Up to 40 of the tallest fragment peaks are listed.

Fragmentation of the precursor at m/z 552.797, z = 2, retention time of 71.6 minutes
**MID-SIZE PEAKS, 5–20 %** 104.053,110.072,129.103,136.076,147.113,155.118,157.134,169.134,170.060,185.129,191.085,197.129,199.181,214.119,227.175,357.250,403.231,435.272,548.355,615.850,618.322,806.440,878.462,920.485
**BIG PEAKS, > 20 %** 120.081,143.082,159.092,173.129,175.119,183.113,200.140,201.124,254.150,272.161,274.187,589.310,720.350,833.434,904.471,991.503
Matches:
1. ISALMWEVR, near certain, 99%
Modifications: none | Theoretical neutral mass: 1103.5798 Da | Explained intensity: 69% | Species: Homo sapiens | Measured neutral mass: 1103.579 Da
Identified fragments: 175.119 [y1] | 274.187 [y2] | 403.231 [y3] | 589.310 [y4] | 720.350 [y5] | 833.434 [y6] | 904.471 [y7] | 991.503 [y8] | 201.124 [b2] | 272.161 [b3] | 183.113 [b2-18] | 254.150 [b3-18] | 173.129 [a2] | 157.134 [int AL-28] | 185.129 [int AL] | 104.053 [immonium M] | 159.092 [immonium W]

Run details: The analysed material came from Homo sapiens. Experimental condition: material: bladder tissue; method: LC-MS/MS, Q Exactive HF. Proteolytic enzyme: trypsin. Ion dissociation was performed by HCD.